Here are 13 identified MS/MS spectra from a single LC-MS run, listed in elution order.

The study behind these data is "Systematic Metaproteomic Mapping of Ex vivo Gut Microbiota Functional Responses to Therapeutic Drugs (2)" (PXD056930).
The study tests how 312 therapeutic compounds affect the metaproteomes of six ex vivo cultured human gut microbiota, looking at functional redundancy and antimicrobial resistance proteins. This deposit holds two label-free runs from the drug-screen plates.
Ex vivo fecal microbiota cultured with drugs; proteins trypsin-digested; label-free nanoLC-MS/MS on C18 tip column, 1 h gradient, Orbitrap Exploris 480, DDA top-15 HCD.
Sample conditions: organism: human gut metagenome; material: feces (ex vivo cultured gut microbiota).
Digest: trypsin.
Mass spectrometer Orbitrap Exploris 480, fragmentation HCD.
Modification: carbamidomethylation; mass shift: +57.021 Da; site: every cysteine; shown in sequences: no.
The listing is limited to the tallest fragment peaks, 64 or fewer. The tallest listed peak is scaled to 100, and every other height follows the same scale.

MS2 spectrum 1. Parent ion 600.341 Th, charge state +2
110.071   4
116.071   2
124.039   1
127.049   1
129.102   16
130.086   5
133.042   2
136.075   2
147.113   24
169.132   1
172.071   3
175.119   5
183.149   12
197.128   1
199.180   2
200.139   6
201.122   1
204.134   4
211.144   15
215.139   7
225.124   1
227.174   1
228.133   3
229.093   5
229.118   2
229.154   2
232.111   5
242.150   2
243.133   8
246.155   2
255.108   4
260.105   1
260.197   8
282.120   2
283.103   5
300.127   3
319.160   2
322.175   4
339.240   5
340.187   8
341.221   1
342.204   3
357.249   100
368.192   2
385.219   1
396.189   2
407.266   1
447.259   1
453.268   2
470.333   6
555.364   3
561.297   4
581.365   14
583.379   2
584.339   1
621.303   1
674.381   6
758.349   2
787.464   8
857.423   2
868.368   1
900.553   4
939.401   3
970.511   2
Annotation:
y1-H2O	129.102
y1-NH3	130.086
y1	147.113
b2	172.071
y2	204.134
b3	229.093
internal GAI	242.150
b4-H2O	282.120
b4-NH3	283.103
b4	300.127
y3	319.160
b5-NH3	396.189
y4	447.259
y5	561.297
y6	674.381
y7	787.464
y8	900.553
Sequences that fit:
- GNGAILINKDGK: 0.99
Residues the ladder does not order: G1-N2

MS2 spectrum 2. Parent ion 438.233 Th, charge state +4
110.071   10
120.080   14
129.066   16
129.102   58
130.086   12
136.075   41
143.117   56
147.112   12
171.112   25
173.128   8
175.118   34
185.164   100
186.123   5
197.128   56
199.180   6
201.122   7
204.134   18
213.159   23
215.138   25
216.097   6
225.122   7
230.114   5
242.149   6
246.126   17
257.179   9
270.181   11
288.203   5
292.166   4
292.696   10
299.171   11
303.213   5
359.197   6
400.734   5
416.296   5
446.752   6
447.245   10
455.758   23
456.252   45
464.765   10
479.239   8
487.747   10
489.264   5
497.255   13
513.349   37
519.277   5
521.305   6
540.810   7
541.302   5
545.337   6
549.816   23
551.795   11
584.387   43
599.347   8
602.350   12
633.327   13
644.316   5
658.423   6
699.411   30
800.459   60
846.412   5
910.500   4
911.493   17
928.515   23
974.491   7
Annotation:
y1-H2O	129.102
y1-NH3	130.086
imm. Y	136.075
y1	147.112
y2-H2O	186.123
y2	204.134
a2	215.138
b2-H2O	225.122
y6++	359.197
y8-NH3++	479.239
y8++	487.747
y9++	551.795
y10++	633.327
y8	974.491
Sequences that fit:
- EIEIYKQELRDEGK: 0.90
Residues the ladder does not order: E1-I4, Q7-E8, L9-E12

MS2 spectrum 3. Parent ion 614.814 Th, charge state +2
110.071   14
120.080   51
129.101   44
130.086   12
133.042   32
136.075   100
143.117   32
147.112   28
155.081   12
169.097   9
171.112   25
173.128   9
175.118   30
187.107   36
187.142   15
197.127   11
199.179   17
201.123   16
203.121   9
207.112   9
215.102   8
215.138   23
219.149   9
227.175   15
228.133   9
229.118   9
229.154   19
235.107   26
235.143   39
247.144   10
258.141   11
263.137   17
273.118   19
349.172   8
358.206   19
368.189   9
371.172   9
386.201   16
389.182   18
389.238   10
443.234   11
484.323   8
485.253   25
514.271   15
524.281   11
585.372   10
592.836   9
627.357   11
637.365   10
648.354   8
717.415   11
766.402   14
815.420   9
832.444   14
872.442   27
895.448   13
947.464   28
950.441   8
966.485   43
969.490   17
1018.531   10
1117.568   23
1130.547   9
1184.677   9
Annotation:
imm. Y	136.075
y1	175.118
a2	235.143
b2	263.137
y4	524.281
y5	637.365
y6	766.402
y7	895.448
y8	966.485
Sequences that fit:
- VYAEELSYVR: 0.99
Residues the ladder does not order: V1-Y2, S7-V9

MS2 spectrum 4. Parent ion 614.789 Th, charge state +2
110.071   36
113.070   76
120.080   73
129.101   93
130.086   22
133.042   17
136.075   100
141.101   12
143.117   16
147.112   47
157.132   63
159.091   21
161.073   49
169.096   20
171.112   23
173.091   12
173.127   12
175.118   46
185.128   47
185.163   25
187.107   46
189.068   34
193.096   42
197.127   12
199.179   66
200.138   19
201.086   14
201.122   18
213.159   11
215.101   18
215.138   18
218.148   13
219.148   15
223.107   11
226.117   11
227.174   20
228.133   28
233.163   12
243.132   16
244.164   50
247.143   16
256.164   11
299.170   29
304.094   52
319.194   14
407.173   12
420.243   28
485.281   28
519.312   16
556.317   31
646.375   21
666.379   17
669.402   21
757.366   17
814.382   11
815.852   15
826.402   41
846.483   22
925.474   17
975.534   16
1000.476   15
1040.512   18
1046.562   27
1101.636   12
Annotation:
imm. F	120.080
y1-H2O	129.101
y1-NH3	130.086
imm. C(cam)	133.042
y1	147.112
a2	161.073
b2	189.068
y2-H2O	200.138
y2-NH3	201.122
y2	218.148
b3	304.094
y3	319.194
internal VCF	407.173
y4	420.243
y5	519.312
y6	666.379
y7	826.402
y8	925.474
y9	1040.512
Sequences that fit:
- GMDVCFVTTAK: 0.99
Residues the ladder does not order: G1-M2

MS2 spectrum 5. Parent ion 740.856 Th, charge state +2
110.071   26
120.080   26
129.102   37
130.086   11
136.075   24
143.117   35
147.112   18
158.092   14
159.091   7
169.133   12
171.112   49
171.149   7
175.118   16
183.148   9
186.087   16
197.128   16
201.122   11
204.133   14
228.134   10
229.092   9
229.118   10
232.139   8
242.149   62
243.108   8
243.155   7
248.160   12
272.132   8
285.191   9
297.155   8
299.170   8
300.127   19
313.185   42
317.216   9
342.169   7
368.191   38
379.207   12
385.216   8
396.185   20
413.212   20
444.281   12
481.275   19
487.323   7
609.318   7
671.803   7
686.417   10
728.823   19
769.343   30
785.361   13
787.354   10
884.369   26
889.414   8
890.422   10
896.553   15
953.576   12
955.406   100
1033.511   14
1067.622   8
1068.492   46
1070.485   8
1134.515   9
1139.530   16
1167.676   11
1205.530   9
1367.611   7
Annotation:
imm. F	120.080
a2	143.117
y1-NH3	158.092
b2	171.112
y1	175.118
b3	228.134
internal GGN	229.092
y2	232.139
internal GNA	243.108
internal NAI	299.170
internal GGNA	300.127
y3	379.207
a5	385.216
b5-NH3	396.185
b5	413.212
y5	609.318
y6	769.343
y7	884.369
y8	955.406
y9	1068.492
y10	1139.530
y13	1367.611
Sequences that fit:
- LGGNAIADCMVFGR: 0.99
Residues the ladder does not order: M10-V11

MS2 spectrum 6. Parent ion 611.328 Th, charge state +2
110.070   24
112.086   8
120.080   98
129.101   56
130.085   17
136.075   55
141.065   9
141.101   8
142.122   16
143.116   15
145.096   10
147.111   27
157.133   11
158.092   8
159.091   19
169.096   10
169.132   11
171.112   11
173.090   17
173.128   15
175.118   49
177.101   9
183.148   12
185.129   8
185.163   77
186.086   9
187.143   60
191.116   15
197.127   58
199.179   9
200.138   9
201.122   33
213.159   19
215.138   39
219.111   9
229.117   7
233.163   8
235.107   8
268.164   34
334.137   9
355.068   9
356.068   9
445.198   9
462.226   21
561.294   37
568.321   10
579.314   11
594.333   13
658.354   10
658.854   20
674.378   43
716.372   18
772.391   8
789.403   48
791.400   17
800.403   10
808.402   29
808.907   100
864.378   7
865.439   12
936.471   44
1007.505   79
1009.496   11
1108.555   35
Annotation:
imm. R-NH3	112.086
imm. F	120.080
internal TA-CO	145.096
y1-NH3	158.092
internal TA	173.090
internal VT-CO	173.128
y1	175.118
internal IV-CO	185.163
a2	187.143
internal AF-CO	191.116
b2-H2O	197.127
internal VT	201.122
internal IV	213.159
b2	215.138
internal AF	219.111
internal DI	229.117
b3-H2O	268.164
internal AFD	334.137
y4-NH3	445.198
y4	462.226
y5	561.294
y6	674.378
y7	789.403
y8	936.471
y9	1007.505
y10	1108.555
Sequences that fit:
- ITAFDIVTGER: 0.99
Residues the ladder does not order: T8-E10

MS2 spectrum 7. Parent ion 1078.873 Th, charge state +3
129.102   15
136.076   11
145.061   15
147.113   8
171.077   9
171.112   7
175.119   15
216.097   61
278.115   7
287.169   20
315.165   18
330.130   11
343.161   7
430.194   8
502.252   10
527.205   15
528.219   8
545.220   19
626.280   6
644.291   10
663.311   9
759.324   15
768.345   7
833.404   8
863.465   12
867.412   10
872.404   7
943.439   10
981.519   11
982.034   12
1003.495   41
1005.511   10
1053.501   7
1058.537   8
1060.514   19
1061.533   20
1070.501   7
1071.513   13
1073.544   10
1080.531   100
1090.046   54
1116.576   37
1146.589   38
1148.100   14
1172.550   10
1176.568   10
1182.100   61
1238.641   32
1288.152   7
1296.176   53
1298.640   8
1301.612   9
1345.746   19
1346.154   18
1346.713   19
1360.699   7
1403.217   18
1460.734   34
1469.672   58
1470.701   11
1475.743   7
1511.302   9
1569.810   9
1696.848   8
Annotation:
b2	145.061
internal AV	171.112
y1	175.119
b3	216.097
a4	287.169
b4	315.165
internal VDD	330.130
internal GAVD	343.161
b5	430.194
y10++	502.252
b6-H2O	527.205
b6	545.220
b7-H2O	626.280
b7	644.291
b8	759.324
b16++	833.404
y16++	863.465
b9	872.404
b10	943.439
y18++	981.519
y10	1003.495
y19++	1061.533
y20++	1090.046
y11	1116.576
y21++	1146.589
y22++	1182.100
y23++	1238.641
y24++	1296.176
y26++	1403.217
y27++	1460.734
y15	1569.810
Sequences that fit:
- SGAVDDVDIALGCHVRPIQDIPTGTCAAAVR: 0.99
Residues the ladder does not order: S1-G2, H14-V15, P17-D20, P22-V30

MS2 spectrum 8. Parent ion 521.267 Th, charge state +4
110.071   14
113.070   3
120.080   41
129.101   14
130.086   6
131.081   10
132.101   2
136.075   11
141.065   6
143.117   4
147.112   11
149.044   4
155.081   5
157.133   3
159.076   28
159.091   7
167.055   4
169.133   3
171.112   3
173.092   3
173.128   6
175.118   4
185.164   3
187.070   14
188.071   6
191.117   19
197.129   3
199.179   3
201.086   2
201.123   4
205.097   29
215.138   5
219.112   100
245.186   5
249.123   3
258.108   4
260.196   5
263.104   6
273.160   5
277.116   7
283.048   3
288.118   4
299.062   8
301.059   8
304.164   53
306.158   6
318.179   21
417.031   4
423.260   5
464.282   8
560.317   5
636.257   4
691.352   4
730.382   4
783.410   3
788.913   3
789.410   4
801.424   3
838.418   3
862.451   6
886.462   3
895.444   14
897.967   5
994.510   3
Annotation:
imm. H	110.071
imm. F	120.080
y1-H2O	129.101
y1-NH3	130.086
a2	131.081
imm. Y	136.075
b2-H2O	141.065
y1	147.112
b2	159.076
internal GEA	258.108
y2	260.196
b3	288.118
internal VGF	304.164
y3	423.260
y4	560.317
y5	691.352
y13++	788.913
y13++ M+1	789.410
y6	838.418
y14++	862.451
y7	895.444
y15++	897.967
y8	994.510
Sequences that fit:
- TGEAFERPVTVGFMHYLK: 0.99
Residues the ladder does not order: T1-G2, E6-T10

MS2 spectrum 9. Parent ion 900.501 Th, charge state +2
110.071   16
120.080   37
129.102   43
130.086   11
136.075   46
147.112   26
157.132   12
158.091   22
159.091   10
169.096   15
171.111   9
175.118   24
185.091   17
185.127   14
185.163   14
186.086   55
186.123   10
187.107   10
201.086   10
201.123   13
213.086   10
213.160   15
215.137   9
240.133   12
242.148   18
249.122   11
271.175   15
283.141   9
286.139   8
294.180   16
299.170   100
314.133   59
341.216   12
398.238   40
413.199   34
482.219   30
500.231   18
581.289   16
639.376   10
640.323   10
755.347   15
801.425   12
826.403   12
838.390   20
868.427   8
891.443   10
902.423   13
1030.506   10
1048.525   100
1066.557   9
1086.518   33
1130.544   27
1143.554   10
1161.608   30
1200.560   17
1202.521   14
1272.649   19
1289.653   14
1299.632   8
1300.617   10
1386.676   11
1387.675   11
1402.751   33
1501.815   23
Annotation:
imm. F	120.080
y1-H2O	129.102
y1-NH3	130.086
y1	147.112
internal AI-CO	157.132
a2	158.091
internal IG	171.111
internal AI	185.127
internal IV-CO	185.163
b2	186.086
internal GK	186.123
internal IV	213.160
internal LQ	242.148
a3	271.175
y2	294.180
b3	299.170
internal VLQ	341.216
b4	398.238
b6	639.376
internal PIGKED	640.323
y7	838.390
y9-H2O	1030.506
y9	1048.525
y10	1161.608
y11-NH3	1272.649
y12	1402.751
y13	1501.815
Sequences that fit:
- NAIVLQLPIGKEDDFK: 0.99
Residues the ladder does not order: N1-A2, L5-Q6, P8-I9, G10-D14

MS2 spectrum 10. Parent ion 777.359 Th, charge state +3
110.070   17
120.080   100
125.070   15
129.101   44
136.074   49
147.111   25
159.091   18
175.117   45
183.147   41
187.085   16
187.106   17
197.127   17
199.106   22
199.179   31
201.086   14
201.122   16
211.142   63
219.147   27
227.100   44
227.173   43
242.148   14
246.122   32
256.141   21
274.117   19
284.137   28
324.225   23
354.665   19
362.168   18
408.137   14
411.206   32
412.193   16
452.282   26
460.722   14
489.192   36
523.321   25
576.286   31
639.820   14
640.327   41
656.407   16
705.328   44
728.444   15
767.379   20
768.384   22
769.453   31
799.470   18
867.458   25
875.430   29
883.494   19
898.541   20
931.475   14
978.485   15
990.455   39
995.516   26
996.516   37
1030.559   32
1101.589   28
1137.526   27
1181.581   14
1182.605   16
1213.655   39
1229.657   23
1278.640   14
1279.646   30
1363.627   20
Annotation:
imm. F	120.080
imm. Y	136.074
y1	175.117
a2	219.147
b3	362.168
internal DYE	408.137
internal PEFD	489.192
y4	576.286
y5	705.328
y7	875.430
y8	990.455
y9	1137.526
y11	1363.627
Sequences that fit:
- FVDYELAEPEFDVAECQLR: 0.90
Residues the ladder does not order: F1-D3, Y4-E8, P9-E10, V13-A14, C16-L18

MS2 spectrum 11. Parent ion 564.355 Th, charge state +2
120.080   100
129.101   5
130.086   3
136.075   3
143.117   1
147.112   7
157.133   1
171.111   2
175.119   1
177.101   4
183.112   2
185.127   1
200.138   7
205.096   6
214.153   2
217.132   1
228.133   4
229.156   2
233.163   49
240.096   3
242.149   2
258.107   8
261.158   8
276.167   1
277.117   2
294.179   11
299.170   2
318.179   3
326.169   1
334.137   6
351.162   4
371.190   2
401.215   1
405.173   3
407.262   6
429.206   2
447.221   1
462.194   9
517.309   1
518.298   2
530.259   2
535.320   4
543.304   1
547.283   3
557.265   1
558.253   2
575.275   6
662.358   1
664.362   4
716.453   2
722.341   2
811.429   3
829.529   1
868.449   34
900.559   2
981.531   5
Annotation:
y1-H2O	129.101
y1-NH3	130.086
y1	147.112
a2	200.138
b2	228.133
b3	299.170
y6	716.453
y7	829.529
y8	900.559
Sequences that fit:
- NLAIIETILK: 0.90
Residues the ladder does not order: N1-L2, I5-L9

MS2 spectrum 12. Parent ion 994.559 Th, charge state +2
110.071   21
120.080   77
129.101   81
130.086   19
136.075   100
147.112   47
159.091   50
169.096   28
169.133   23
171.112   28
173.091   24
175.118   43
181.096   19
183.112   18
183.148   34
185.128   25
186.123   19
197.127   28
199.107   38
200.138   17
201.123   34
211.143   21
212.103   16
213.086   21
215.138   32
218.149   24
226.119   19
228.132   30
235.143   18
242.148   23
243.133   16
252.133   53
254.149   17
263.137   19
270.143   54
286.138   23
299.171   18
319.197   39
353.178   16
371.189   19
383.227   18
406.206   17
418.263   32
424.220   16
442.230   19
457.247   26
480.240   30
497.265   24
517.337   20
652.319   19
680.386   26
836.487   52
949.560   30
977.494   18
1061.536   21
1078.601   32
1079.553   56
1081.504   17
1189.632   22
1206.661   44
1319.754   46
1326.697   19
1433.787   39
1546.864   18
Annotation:
y1-H2O	129.101
y1-NH3	130.086
imm. Y	136.075
y1	147.112
internal AP	169.096
internal IG	171.112
b2	173.091
internal PT-H2O	181.096
internal AL	185.128
internal PT	199.107
y2-H2O	200.138
y2-NH3	201.123
internal EI-CO	215.138
y2	218.149
internal LN	228.132
internal VY-CO	235.143
a3	242.148
internal EI	243.133
b3-H2O	252.133
internal VY	263.137
b3	270.143
internal ALN	299.171
y3	319.197
b4-H2O	353.178
b4	371.189
internal PTAL	383.227
y4	418.263
b5-H2O	424.220
b5	442.230
internal PTALN	497.265
y5	517.337
b7-NH3	652.319
y6	680.386
y8	836.487
y9	949.560
y10	1078.601
y11-NH3	1189.632
y11	1206.661
y12	1319.754
y13	1433.787
y14	1546.864
Sequences that fit:
- TAPTALNLQEIGVYVVTAK: 0.99
Residues the ladder does not order: T1-A2, G12-V13

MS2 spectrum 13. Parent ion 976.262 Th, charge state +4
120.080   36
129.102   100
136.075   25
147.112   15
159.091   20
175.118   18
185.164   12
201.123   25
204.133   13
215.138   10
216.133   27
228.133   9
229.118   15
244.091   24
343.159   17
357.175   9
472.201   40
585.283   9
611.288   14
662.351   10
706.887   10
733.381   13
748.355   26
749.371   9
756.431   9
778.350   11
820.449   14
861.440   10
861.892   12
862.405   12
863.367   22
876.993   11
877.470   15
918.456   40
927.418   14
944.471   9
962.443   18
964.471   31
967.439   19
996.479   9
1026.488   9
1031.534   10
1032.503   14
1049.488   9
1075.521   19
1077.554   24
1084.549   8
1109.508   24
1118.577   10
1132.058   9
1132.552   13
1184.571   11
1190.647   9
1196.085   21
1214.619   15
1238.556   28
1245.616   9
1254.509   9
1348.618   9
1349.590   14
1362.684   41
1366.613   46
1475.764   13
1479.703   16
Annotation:
y1-H2O	129.102
y1	147.112
b2	201.123
y2	204.133
internal VGA	228.133
b13++	706.887
b14++	756.431
b16++	820.449
b17++	876.993
y9	964.471
y19++	996.479
y21++	1075.521
y10	1077.554
y22++	1132.058
y22++ M+1	1132.552
y11	1190.647
y24++	1196.085
y25++	1245.616
y13	1362.684
y14	1475.764
Sequences that fit:
- ISKPTTTNKEIAQVGAISANSDAEIGDIISEAMDKVGK: 0.90
Residues the ladder does not order: I1-S2, K3-Q13, G15-A16, S18-A19, N20-E24, G26-D27, S30-V36